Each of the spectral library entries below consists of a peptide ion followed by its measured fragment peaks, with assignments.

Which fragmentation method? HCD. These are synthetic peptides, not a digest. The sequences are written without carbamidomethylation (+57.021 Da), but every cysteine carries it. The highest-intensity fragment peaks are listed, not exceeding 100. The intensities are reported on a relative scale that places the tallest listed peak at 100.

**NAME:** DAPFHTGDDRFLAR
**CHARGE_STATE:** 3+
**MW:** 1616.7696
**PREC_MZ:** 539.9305
110.071	11% [Imm-H]
115.087	2%
120.081	6% [Imm-F]
129.102	5%
136.076	2%
141.066	3%
141.102	2%
157.134	2%
159.077	32% [a2]
166.050	3%
175.119	12% [y1]
183.076	7%
187.071	8% [b2]
199.109	2%
200.103	12%
217.134	21% [int(PF-CO)]
227.103	2%
239.114	2% [int(HT)]
245.128	6% [int(PF)]
262.119	5%
279.138	7%
284.124	5% [b3]
284.160	2%
285.134	4% [int(FH)]
331.709	18% [y5^2+]
359.239	2% [y3]
382.188	5% [int(PFH)]
389.222	100% [y6^2+]
390.532	10%
396.536	25%
411.162	8% [int(HTGD)]
412.759	5%
413.260	6%
434.212	2%
439.554	4%
444.759	5%
445.260	7%
445.559	10% [y11^3+]
448.887	6%
471.905	12%
472.239	13%
475.246	14% [y8^2+]
477.909	80% [y12^3+]
483.239	2% [int(PFHT)]
495.583	2%
501.588	12% [y13^3+]
503.763	2%
504.916	2%
505.252	3%
506.310	7% [y4]
516.769	3% [y9-H2O^2+]
517.265	2%
525.768	51% [y9^2+]
526.286	23%
526.815	7%
527.308	2%
533.926	5% [parent-H2O^3+]
534.260	6% [parent-NH3^3+]
554.768	2%
557.806	10%
558.307	21%
564.280	2%
568.251	3% [b5]
576.781	5%
582.349	2%
582.850	3%
585.295	12% [y10-H2O^2+]
594.300	90% [y10^2+]
603.323	2%
614.851	3%
617.282	3%
633.374	4%
637.266	3%
650.322	2%
655.282	11% [int(PFHTGD)]
658.824	6% [y11-H2O^2+]
662.410	4% [y5]
665.385	4%
665.810	3%
667.833	62% [y11^2+]
672.824	6%
673.334	3%
676.391	8%
676.891	25%
695.854	2%
699.350	2%
707.356	6% [y12-H2O^2+]
707.852	9% [y12-NH3^2+]
708.374	5%
708.888	19%
711.412	2%
716.360	71% [y12^2+]
726.328	3% [b7]
732.400	2%
756.865	2%
764.404	2%
777.441	3% [y6]
841.348	6% [b8]
932.462	2% [y8-NH3]
1033.506	3% [y9-NH3]
Match confidence: 0.99

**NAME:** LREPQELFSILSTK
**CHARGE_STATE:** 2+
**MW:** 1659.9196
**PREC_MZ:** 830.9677
120.081	31% [Imm-F]
129.102	71% [y1-H2O]
130.087	31% [y1-NH3]
133.043	8%
136.075	10%
147.113	65% [y1]
175.119	17%
201.123	13% [int(SI)]
211.142	9%
217.135	7%
227.101	13% [int(EP)]
230.150	17% [y2-H2O]
233.166	10% [int(LF-CO)]
244.165	16%
248.161	72% [y2]
253.165	15% [b2-NH3]
261.160	9% [int(LF)]
270.192	11% [b2]
281.162	8%
282.145	15%
286.176	18%
314.204	9%
317.184	9% [y3-H2O]
335.193	100% [y3]
358.196	14%
371.245	8% [a3]
377.203	8%
384.597	8%
399.237	25% [b3]
433.741	27% [b7^2+]
448.277	46% [y4]
468.251	9%
477.252	8%
507.274	14% [b8^2+]
541.785	39% [b9-H2O^2+]
550.793	25% [b9^2+]
561.364	10% [y5]
590.345	8%
598.331	15% [b10-H2O^2+]
607.334	8% [b10^2+]
607.835	9% [b10^2+ iso1]
615.322	8%
624.350	16% [b5]
648.394	24% [y6]
652.825	9%
653.327	18%
663.878	19% [b11^2+]
664.368	8%
687.369	9% [y12-H2O^2+]
693.357	8%
695.362	12%
695.876	12%
722.769	8%
751.906	9%
753.389	49% [b6]
772.925	52%
774.410	8%
785.401	8%
795.464	10% [y7]
807.448	10%
812.951	9%
813.458	20%
821.436	8%
821.961	56% [parent-H2O^2+]
866.477	39% [b7]
892.320	12%
908.537	8% [y8]
909.349	8%
935.473	8%
967.437	8%
985.547	12% [a8]
1013.548	33% [b8]
1014.537	11%
1072.566	10%
1082.566	55% [b9-H2O]
1100.573	69% [b9]
1101.590	30%
1111.519	12%
1129.539	10%
1167.627	8%
1185.662	50% [a10]
1213.663	92% [b10]
1262.702	20% [y11]
1271.676	9%
1284.613	8%
1298.753	38% [a11]
1299.734	29%
1305.649	22%
1306.621	12%
1319.647	8%
1326.748	73% [b11]
1374.703	8% [y12-NH3]
1385.816	8%
1386.788	12%
1395.764	14% [b12-H2O]
1413.763	31% [b12]
1417.770	8%
1470.796	8%
1514.817	16% [b13]
1532.820	12%
Match confidence: 0.99

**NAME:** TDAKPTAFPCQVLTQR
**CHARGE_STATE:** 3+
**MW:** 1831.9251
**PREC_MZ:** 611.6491
110.071	13%
112.086	5% [Imm-R-NH3]
115.087	24%
120.081	100% [Imm-F]
129.065	7%
129.102	80%
130.087	12%
133.043	13% [Imm-C(cam)]
136.076	18%
141.102	5%
143.117	5%
147.113	18%
157.133	5%
158.092	7% [y1-NH3]
159.091	7%
167.082	5%
169.097	4%
169.134	17%
171.076	7%
171.113	6% [int(PT-CO)]
173.092	6% [int(TA)]
173.128	6%
175.119	42% [y1]
178.064	5%
181.097	12% [int(PT-H2O)]
183.112	4%
183.149	19%
185.128	4%
185.165	4%
186.126	4%
189.087	7% [a2]
197.128	8% [int(LT-H2O)]
199.107	10% [int(PT)]
200.140	18% [int(AK)]
201.123	4%
211.144	8%
212.102	5% [int(TQ-H2O)]
213.087	4%
215.139	8% [int(LT)]
217.081	20% [b2]
226.118	7%
226.155	7% [int(KP)]
227.102	5%
228.134	5% [int(QV)]
230.094	24% [int(PC-CO)]
230.115	5% [int(TQ)]
231.150	7%
233.131	17%
240.134	5%
252.134	19% [int(PTA-H2O)]
258.090	31% [int(PC)]
268.137	5%
270.144	27% [int(PTA)]
275.116	11%
286.149	12% [y2-NH3]
288.120	7% [b3]
289.096	12% [int(CQ)]
295.140	11%
303.178	12% [y2]
325.190	6%
353.219	7%
386.149	34% [int(PCQ)]
387.198	13% [y3-NH3]
388.164	9% [int(CQV)]
389.219	19%
404.225	38% [y3]
416.215	6% [b4]
417.214	29% [int(PTAF)]
444.222	5% [y7-NH3^2+]
452.741	5% [y7^2+]
457.225	7%
485.216	10% [int(PCQV)]
492.751	7% [y8-NH3^2+]
499.299	5% [y4-H2O]
500.289	15% [y4-NH3]
501.263	17% [y8^2+]
517.309	73% [y4]
518.319	11%
527.296	4%
545.311	13%
546.303	5%
563.289	6%
599.344	4% [y5-NH3]
616.377	63% [y5]
634.320	5%
667.339	7% [b7-H2O]
681.348	5%
685.354	27% [b7]
686.348	8%
726.424	9% [y6-H2O]
727.412	27% [y6-NH3]
744.437	63% [y6]
782.402	5%
786.419	12%
814.414	10% [b8-H2O]
832.421	35% [b8]
887.449	9% [y7-NH3]
904.467	56% [y7]
984.494	6% [y8-NH3]
1001.518	54% [y8]
Match confidence: 0.99